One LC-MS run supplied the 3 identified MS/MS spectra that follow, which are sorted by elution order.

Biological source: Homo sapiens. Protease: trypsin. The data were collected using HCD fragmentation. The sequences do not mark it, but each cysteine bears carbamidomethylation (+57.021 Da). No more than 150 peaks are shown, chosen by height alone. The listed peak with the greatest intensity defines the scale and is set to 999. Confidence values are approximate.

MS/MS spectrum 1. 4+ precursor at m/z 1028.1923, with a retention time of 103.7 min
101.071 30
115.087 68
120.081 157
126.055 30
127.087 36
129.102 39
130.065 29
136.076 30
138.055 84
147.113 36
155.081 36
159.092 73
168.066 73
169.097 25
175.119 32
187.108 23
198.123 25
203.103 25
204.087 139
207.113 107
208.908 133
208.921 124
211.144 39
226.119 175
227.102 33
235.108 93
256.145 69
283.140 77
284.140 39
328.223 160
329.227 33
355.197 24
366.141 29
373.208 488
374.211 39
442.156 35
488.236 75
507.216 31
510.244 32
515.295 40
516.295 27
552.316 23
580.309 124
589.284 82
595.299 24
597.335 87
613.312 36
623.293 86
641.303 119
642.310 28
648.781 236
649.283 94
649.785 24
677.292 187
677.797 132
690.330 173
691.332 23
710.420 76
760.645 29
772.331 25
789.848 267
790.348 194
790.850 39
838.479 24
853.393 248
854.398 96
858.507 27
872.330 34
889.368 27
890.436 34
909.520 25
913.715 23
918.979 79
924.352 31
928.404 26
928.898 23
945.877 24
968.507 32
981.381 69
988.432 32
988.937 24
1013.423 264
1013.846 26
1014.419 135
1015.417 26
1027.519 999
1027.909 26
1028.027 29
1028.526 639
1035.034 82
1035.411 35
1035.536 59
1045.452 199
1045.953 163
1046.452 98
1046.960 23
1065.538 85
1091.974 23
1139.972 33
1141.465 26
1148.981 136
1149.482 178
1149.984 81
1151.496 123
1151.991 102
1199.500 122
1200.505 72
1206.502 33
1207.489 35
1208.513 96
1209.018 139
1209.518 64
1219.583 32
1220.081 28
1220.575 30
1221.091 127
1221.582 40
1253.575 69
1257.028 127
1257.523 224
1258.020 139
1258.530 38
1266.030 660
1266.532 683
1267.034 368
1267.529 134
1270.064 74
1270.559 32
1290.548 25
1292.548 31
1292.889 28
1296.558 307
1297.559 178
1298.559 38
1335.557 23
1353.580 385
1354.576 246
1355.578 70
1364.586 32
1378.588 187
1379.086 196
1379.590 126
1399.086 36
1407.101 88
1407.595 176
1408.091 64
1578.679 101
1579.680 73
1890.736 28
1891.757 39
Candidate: FSPATHPSEGLEENYCRNPDNDPQGPWCYTTDPEK as its M+1 isotope
How sure: probable, 90%
Also possible: nothing close
Source protein: Plasminogen (PLG, P00747)
Marked peaks: y1 +K 147.113 | y3 +PE 373.208 | y3²⁺ 187.108 | y4 +D 488.236 | y5 +T 589.284 | y6 +T 690.330 | y7 +Y 853.393 | y8 +C 1013.423 | y8²⁺ 507.216 | y9 +W 1199.500 | y10 +P 1296.558 | y10²⁺ 648.781 | y11 +G 1353.580 | y11²⁺ 677.292 | y13 +PQ 1578.679 | y13²⁺ 789.848 | b2 +FS 235.108 | b6 641.303 | b12 1253.575 | b17²⁺ 988.432 | b18²⁺ +N 1045.452 | b20²⁺ +PD 1151.496 | b21²⁺ +N 1208.513 | b22²⁺ +D 1266.030 | b24²⁺ +PQ 1378.588 | b25²⁺ +G 1407.101 | y1-H2O 129.102 | y3-H2O 355.197 | y11-H2O 1335.557 | b6-H2O 623.293 | b22-H2O²⁺ 1257.028 | b22-NH3²⁺ 1257.523 | a2 207.113 | a6 613.312 | GP-CO internal 127.087 | GP internal 155.081 | PA internal 169.097 | PQ-CO internal 198.123 | TT internal 203.103 | PQ internal 226.119 | PE internal 227.102 | PW-CO internal 256.145 | PQG internal 283.140 | PW internal 284.140 | PDND internal 442.156 | immonium Q 101.071 | immonium F 120.081 | immonium Y 136.076 | immonium W 159.092 | y3 M+1 374.211 | b6 M+1 642.310 | y10²⁺ M+1 649.283 | y10²⁺ M+2 649.785 | y11²⁺ M+1 677.797 | y6 M+1 691.332 | y13²⁺ M+1 790.348 | y13²⁺ M+2 790.850 | y7 M+1 854.398 | b17²⁺ M+1 988.937 | y8 M+1 1014.419 | y8 M+2 1015.417 | b18²⁺ M+1 1045.953 | b18²⁺ M+2 1046.452 | b18²⁺ M+3 1046.960 | b20²⁺ M+1 1151.991 | y9 M+1 1200.505 | b21²⁺ M+1 1209.018 | b21²⁺ M+2 1209.518 | b22-NH3²⁺ M+1 1258.020 | b22-NH3²⁺ M+2 1258.530 | b22²⁺ M+1 1266.532 | b22²⁺ M+2 1267.034 | b22²⁺ M+3 1267.529 | y10 M+1 1297.559 | y10 M+2 1298.559 | y11 M+1 1354.576 | y11 M+2 1355.578 | b24²⁺ M+1 1379.086 | b24²⁺ M+2 1379.590 | b25²⁺ M+1 1407.595 | b25²⁺ M+2 1408.091 | y13 M+1 1579.680

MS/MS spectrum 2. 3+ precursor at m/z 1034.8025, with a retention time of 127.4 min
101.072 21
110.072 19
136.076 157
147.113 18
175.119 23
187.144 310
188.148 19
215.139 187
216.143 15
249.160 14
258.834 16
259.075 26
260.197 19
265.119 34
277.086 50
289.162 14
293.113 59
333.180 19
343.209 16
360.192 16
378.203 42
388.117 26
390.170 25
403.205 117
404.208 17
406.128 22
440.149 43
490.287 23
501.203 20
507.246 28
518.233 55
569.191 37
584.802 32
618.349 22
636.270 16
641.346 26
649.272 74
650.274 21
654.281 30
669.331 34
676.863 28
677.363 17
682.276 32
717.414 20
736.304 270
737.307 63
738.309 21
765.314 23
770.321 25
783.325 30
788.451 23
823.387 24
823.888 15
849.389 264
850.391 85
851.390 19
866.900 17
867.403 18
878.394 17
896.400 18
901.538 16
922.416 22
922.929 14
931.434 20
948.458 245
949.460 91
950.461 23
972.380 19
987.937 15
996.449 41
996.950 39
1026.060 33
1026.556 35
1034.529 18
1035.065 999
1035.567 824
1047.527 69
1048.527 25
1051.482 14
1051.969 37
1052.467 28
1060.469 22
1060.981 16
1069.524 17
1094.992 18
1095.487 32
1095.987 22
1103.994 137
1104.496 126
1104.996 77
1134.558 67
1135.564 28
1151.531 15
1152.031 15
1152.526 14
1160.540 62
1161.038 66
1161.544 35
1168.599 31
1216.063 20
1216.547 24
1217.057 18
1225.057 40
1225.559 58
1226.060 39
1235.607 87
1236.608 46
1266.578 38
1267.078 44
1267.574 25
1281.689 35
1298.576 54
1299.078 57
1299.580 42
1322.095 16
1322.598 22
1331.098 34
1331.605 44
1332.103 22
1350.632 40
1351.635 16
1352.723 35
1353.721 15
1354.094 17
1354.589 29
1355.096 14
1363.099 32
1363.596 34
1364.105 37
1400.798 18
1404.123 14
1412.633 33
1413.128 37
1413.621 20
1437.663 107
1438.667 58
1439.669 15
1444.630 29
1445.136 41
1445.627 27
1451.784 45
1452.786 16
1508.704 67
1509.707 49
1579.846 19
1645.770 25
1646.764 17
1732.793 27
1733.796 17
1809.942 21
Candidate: TLYEM[Oxidation]ELSQMQSHASDTSVVLSMDNNR
How sure: secure, 99%
Also possible: nothing close
Source protein: Keratin, type II cytoskeletal 2 oral (KRT76, Q01546)
Marked peaks: y1 +R 175.119 | y2 +N 289.162 | y3 +N 403.205 | y4 +D 518.233 | y5 +M 649.272 | y6 +S 736.304 | y7 +L 849.389 | y8 +V 948.458 | y9 +V 1047.527 | y10 +S 1134.558 | y11 +T 1235.607 | y12 +D 1350.632 | y13 +S 1437.663 | y14 +A 1508.704 | y15 +H 1645.770 | y15²⁺ 823.387 | y16 +S 1732.793 | y16²⁺ 866.900 | y18²⁺ +MQ 996.449 | y20²⁺ +SQ 1103.994 | y21²⁺ +L 1160.540 | y22²⁺ +E 1225.057 | y23²⁺ +M[Oxidation] 1298.576 | y24²⁺ +E 1363.099 | y25²⁺ +Y 1444.630 | b2 +TL 215.139 | b3 +Y 378.203 | b4 +E 507.246 | b5 +M[Oxidation] 654.281 | b6 +E 783.325 | b7 +L 896.400 | y4-NH3 501.203 | y8-NH3 931.434 | y17-NH3²⁺ 922.416 | y19-H2O²⁺ 1051.482 | y19-NH3²⁺ 1051.969 | y20-H2O²⁺ 1094.992 | y20-NH3²⁺ 1095.487 | y21-H2O²⁺ 1151.531 | y22-H2O²⁺ 1216.063 | y22-NH3²⁺ 1216.547 | y23-CH4SO²⁺ 1266.578 | y24-CH4SO²⁺ 1331.098 | y24-H2O²⁺ 1354.094 | y25-CH4SO²⁺ 1412.633 | b3-H2O 360.192 | b5-H2O 636.270 | b6-H2O 765.314 | b7-H2O 878.394 | a2 187.144 | EM[Oxidation]-H2O internal 259.075 | YE-CO internal 265.119 | EM[Oxidation] internal 277.086 | YE internal 293.113 | EM[Oxidation]E-H2O internal 388.117 | M[Oxidation]EL internal 390.170 | EM[Oxidation]E internal 406.128 | YEM[Oxidation] internal 440.149 | YEM[Oxidation]E internal 569.191 | immonium Q 101.072 | immonium H 110.072 | immonium Y 136.076 | a2 M+1 188.148 | b2 M+1 216.143 | y3 M+1 404.208 | y5 M+1 650.274 | y6 M+1 737.307 | y6 M+2 738.309 | y15²⁺ M+1 823.888 | y7 M+1 850.391 | y7 M+2 851.390 | y16²⁺ M+1 867.403 | y8 M+1 949.460 | y8 M+2 950.461 | y18²⁺ M+1 996.950 | y9 M+1 1048.527 | y19-NH3²⁺ M+1 1052.467 | y20-NH3²⁺ M+1 1095.987 | y20²⁺ M+1 1104.496 | y20²⁺ M+2 1104.996 | y10 M+1 1135.564 | y21-H2O²⁺ M+1 1152.031 | y21-H2O²⁺ M+2 1152.526 | y21²⁺ M+1 1161.038 | y21²⁺ M+2 1161.544 | y22-NH3²⁺ M+1 1217.057 | y22²⁺ M+1 1225.559 | y22²⁺ M+2 1226.060 | y11 M+1 1236.608 | y23-CH4SO²⁺ M+1 1267.078 | y23-CH4SO²⁺ M+2 1267.574 | y23²⁺ M+1 1299.078 | y23²⁺ M+2 1299.580 | y24-CH4SO²⁺ M+1 1331.605 | y24-CH4SO²⁺ M+2 1332.103 | y12 M+1 1351.635 | y24-H2O²⁺ M+1 1354.589 | y24-H2O²⁺ M+2 1355.096 | y24²⁺ M+1 1363.596 | y24²⁺ M+2 1364.105 | y25-CH4SO²⁺ M+1 1413.128 | y25-CH4SO²⁺ M+2 1413.621 | y13 M+1 1438.667 | y13 M+2 1439.669 | y25²⁺ M+1 1445.136 | y25²⁺ M+2 1445.627 | y14 M+1 1509.707 | y15 M+1 1646.764 | y16 M+1 1733.796

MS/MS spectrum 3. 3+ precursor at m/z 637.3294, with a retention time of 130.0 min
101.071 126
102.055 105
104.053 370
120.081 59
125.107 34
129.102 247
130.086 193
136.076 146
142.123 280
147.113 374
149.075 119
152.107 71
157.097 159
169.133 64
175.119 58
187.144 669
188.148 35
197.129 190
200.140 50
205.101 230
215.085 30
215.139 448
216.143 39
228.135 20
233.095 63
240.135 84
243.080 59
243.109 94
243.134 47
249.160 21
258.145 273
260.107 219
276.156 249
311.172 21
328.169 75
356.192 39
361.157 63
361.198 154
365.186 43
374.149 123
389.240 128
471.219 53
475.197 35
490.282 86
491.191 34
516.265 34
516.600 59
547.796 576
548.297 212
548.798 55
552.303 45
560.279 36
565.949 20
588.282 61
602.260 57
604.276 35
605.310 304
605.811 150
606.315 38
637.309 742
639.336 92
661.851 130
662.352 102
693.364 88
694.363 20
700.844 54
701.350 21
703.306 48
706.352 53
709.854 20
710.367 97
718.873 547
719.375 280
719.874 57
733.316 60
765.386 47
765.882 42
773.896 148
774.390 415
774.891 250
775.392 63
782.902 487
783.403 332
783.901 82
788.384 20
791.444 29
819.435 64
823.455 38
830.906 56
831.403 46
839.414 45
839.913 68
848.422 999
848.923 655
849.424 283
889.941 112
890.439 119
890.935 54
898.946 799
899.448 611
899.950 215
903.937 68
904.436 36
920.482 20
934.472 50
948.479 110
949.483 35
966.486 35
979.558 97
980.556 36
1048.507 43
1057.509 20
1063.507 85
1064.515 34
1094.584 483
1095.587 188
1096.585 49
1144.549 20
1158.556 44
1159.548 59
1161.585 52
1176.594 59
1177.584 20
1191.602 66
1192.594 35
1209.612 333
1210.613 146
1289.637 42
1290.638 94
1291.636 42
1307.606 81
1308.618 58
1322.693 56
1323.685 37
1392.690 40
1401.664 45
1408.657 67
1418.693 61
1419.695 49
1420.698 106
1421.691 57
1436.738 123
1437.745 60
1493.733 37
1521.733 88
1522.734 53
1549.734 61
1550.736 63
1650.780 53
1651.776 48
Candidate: ITMQNLN[Deamidated]DRLASYLEK
How sure: secure, 99%
Also possible: nothing close
Source protein: Keratin, type I cytoskeletal 13 (KRT13, P13646)
Marked peaks: y1 +K 147.113 | y2 +E 276.156 | y3 +L 389.240 | y4 +Y 552.303 | y5 +S 639.336 | y6 +A 710.367 | y7 +L 823.455 | y8 +R 979.558 | y8²⁺ 490.282 | y9 +D 1094.584 | y9²⁺ 547.796 | y10 +N[Deamidated] 1209.612 | y10²⁺ 605.310 | y11 +L 1322.693 | y11²⁺ 661.851 | y12 +N 1436.738 | y12²⁺ 718.873 | y13²⁺ +Q 782.902 | y14²⁺ +M 848.422 | y14³⁺ 565.949 | y15²⁺ +T 898.946 | b2 +IT 215.139 | b5 +MQN 588.282 | b13 1521.733 | y1-H2O 129.102 | y1-NH3 130.086 | y2-H2O 258.145 | y10-H2O 1191.602 | y13-H2O²⁺ 773.896 | y13-NH3²⁺ 774.390 | y14-H2O²⁺ 839.414 | y14-NH3²⁺ 839.913 | y15-H2O²⁺ 889.941 | b2-H2O 197.129 | b3-H2O 328.169 | a2 187.144 | a13 1493.733 | NL-CO internal 200.140 | TM-CO internal 205.101 | TM-H2O internal 215.085 | NL internal 228.135 | TM internal 233.095 | QN internal 243.109 | LE internal 243.134 | MQ internal 260.107 | QNL internal 356.192 | TMQ internal 361.157 | MQN internal 374.149 | QNLN[Deamidated] internal 471.219 | TMQN internal 475.197 | immonium Q 101.071 | immonium E 102.055 | immonium M 104.053 | immonium Y 136.076 | a2 M+1 188.148 | b2 M+1 216.143 | y9²⁺ M+1 548.297 | y9²⁺ M+2 548.798 | y10²⁺ M+1 605.811 | y10²⁺ M+2 606.315 | y11²⁺ M+1 662.352 | y12²⁺ M+1 719.375 | y12²⁺ M+2 719.874 | y13-NH3²⁺ M+1 774.891 | y13-NH3²⁺ M+2 775.392 | y13²⁺ M+1 783.403 | y13²⁺ M+2 783.901 | y14²⁺ M+1 848.923 | y14²⁺ M+2 849.424 | y15-H2O²⁺ M+1 890.439 | y15-H2O²⁺ M+2 890.935 | y15²⁺ M+1 899.448 | y15²⁺ M+2 899.950 | y8 M+1 980.556 | y9 M+1 1095.587 | y9 M+2 1096.585 | y10 M+1 1210.613 | y12 M+1 1437.745 | b13 M+1 1522.734